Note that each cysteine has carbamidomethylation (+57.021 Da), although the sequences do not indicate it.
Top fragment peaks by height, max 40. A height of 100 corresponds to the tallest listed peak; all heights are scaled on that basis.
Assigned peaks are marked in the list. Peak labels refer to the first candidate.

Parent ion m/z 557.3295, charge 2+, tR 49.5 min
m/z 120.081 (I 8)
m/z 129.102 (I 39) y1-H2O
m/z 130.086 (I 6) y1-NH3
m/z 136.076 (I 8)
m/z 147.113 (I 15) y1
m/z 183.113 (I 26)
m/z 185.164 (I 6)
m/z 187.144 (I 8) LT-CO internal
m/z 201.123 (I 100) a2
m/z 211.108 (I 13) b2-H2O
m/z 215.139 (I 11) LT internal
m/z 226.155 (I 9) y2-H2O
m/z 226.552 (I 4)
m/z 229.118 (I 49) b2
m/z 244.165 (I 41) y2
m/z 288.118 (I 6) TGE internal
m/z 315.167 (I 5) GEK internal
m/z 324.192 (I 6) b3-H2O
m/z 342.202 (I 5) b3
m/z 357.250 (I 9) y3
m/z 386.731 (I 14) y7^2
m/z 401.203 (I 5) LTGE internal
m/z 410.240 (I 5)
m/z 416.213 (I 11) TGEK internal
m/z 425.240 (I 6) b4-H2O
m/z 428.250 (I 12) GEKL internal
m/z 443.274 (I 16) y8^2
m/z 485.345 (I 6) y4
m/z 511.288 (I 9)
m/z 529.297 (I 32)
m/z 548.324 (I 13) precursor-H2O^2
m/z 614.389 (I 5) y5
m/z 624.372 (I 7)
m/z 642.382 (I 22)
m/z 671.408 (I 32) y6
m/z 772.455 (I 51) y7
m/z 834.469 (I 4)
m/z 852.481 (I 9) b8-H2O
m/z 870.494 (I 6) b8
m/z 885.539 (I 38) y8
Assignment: EVLTGEKLPK [confident, 99%]
Mods: none | Elemental formula: C50H88N12O16 | Theoretical neutral mass: 1112.6441 Da | Intensity explained: 81%

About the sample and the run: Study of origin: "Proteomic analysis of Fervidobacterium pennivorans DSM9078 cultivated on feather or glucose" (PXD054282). The sample was taken from Fervidobacterium pennivorans DSM 9078. Digestion enzyme: trypsin. The experiment used Orbitrap Exploris 480 as its mass spectrometer.